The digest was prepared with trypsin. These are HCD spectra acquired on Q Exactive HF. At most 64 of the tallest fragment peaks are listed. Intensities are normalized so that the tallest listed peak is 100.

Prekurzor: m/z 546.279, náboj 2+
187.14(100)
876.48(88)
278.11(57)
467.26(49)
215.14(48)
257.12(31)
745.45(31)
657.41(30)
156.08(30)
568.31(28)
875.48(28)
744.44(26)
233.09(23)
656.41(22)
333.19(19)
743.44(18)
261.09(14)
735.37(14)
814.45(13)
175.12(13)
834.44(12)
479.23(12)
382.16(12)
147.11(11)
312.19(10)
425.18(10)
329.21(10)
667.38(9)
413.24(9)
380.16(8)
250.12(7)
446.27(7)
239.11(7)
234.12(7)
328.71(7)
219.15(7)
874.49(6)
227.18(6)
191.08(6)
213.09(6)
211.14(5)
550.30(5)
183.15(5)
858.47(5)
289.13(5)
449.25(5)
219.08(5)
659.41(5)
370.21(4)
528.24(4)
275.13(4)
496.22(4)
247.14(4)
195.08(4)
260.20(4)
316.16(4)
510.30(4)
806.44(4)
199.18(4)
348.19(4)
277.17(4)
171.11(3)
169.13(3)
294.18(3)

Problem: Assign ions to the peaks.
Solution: y1 (156.08); y2-H2O (239.11); a2 (250.12); y2 (257.12); b2-NH3 (261.09); b2 (278.11); int(TPL-H2O) (294.18); int(TPL) (312.19); int(FVT) (348.19); y3 (370.21); int(TPLT) (413.24); b3 (425.18); y4-H2O (449.25); y4 (467.26); y5-H2O (550.30); y5 (568.31); y6 (667.38); y7 (814.45)

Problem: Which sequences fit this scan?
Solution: YNFVTPLTH
How sure: 99%

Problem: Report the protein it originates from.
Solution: Inter alpha-trypsin inhibitor, heavy chain 4 (Itih4, A6X935), residues 582 to 590.

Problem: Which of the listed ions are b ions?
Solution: b2 and b3.

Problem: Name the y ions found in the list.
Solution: y1, y2, y3, y4, y5, y6 and y7.

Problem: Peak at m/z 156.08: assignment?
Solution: Ion y1 is the peak at m/z 156.08: the last residue (H), charge 1+.